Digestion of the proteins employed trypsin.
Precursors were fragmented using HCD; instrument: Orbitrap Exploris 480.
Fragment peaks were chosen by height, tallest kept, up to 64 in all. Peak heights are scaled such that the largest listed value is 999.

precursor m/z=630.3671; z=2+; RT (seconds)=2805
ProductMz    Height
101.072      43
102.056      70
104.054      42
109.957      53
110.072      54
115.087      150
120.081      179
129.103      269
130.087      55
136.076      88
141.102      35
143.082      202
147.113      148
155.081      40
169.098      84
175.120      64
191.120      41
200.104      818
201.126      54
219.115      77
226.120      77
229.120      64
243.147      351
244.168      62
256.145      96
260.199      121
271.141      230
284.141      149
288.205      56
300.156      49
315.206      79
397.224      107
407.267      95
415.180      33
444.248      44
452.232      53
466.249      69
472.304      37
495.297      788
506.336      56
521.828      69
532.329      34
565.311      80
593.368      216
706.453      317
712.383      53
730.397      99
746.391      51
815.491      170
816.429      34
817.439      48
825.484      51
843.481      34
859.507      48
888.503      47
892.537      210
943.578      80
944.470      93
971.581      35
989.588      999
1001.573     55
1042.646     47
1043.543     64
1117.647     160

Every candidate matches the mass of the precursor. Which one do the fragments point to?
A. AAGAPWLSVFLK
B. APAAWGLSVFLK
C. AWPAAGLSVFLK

A; AAGAPWLSVFLK. How many b and y ions match? 13 for A, 7 for B and 6 for C.

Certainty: confident
Assigned peaks:
115.087  a2
120.081  immonium F
129.103  y1-H2O
130.087  y1-NH3
141.102  int. AP-CO
143.082  b2
147.113  y1
169.098  int. AP
200.104  b3
201.126  int. LS
226.120  int. GAP
243.147  a4
256.145  int. PW-CO
260.199  y2
271.141  b4
284.141  int. PW
397.224  int. PWL
407.267  y3
495.297  y8++
506.336  y4
593.368  y5
706.453  y6
730.397  int. PWLSVF
892.537  y7
971.581  y8-H2O
989.588  y8
1117.647  y10